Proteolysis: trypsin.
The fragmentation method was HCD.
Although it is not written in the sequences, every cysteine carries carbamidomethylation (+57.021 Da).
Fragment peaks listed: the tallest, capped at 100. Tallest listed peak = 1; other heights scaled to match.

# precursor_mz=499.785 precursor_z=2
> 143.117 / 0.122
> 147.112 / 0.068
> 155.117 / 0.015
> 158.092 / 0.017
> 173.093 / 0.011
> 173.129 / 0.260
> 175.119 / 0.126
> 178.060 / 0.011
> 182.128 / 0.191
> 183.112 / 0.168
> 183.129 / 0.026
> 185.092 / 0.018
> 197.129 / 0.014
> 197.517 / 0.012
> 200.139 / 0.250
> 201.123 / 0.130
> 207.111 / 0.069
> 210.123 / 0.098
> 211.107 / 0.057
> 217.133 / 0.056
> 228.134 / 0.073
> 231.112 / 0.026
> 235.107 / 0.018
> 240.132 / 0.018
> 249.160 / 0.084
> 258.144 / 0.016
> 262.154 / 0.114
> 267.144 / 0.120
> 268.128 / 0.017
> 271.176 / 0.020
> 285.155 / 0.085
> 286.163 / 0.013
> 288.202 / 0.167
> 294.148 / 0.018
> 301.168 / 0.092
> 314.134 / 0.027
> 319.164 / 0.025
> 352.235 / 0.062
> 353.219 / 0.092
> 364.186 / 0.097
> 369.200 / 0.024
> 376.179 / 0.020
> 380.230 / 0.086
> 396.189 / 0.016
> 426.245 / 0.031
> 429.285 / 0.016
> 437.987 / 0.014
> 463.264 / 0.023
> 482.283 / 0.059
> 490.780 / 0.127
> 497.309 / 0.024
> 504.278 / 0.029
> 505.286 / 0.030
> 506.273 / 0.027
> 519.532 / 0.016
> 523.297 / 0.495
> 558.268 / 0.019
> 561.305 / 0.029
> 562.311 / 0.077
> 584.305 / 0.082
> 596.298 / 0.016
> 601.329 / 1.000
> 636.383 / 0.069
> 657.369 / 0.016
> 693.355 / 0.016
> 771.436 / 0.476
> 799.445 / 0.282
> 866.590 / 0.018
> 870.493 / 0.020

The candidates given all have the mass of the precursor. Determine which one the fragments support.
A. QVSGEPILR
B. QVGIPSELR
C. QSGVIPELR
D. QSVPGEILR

QVGIPSELR, listed as B.

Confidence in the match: high
Assignments: 175.119 [y1]; 288.202 [y2]; 504.278 [y4]; 601.329 [y5]; 301.168 [y5++]; 771.436 [y7]; 228.134 [b2]; 285.155 [b3]; 158.092 [y1-NH3]; 271.176 [y2-NH3]; 584.305 [y5-NH3]; 210.123 [b2-H2O]; 211.107 [b2-NH3]; 267.144 [b3-H2O]; 268.128 [b3-NH3]; 380.230 [b4-H2O]; 693.355 [b7-H2O]; 200.139 [a2]; 490.780 [parent-H2O++]; 185.092 [int. PS]; 314.134 [int. PSE]